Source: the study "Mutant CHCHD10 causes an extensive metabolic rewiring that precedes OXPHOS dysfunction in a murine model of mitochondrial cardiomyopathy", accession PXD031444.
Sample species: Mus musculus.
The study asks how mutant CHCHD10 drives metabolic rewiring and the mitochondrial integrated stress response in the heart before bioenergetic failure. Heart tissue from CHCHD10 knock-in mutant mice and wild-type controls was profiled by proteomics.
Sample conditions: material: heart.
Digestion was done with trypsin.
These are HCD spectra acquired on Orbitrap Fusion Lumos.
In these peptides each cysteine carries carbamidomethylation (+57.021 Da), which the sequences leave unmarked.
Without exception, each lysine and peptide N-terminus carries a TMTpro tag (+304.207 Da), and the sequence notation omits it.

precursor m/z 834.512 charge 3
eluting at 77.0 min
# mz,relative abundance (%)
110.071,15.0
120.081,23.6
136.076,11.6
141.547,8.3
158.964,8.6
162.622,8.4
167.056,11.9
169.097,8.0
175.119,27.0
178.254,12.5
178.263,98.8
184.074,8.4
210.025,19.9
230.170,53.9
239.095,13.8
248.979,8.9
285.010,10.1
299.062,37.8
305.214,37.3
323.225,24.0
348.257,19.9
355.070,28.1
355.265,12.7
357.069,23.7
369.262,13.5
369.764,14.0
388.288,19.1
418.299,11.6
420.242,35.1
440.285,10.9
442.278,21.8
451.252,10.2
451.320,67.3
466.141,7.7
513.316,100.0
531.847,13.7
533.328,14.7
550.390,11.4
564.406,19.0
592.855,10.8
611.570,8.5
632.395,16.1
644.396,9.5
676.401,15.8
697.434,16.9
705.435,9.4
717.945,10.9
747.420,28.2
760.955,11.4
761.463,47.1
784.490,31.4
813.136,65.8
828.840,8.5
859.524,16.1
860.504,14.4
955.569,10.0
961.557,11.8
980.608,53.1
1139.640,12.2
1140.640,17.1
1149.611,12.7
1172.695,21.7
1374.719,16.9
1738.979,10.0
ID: DLVDITKQPVGYLK
Probability correct: 99%
Could also be: -
PTMs: only the fixed ones
Chemical formula: C97[13C]21H196N20[15N]6O31
Monoisotopic mass: 2500.5086 Da
Bond coverage: 12 of 13
From protein: General transcription factor IIF subunit 2 (Gtf2f2, Q8R0A0)
Residues: 201-214
Neutral mass: 2500.514 Da
What each peak is: 136.076 = immonium Y | 305.214 = cleaved tag | 420.242 = b1 | 442.278 = y5^2 | 451.320 = y1 | 533.328 = b2 | 564.406 = y2 | 632.395 = b3 | 697.434 = b7^2 | 747.420 = b4 | 761.463 = b8^2 | 784.490 = y4 | 828.840 = p-NH3^3 | 859.524 = b10^2 | 860.504 = b5 | 961.557 = b6 | 980.608 = y6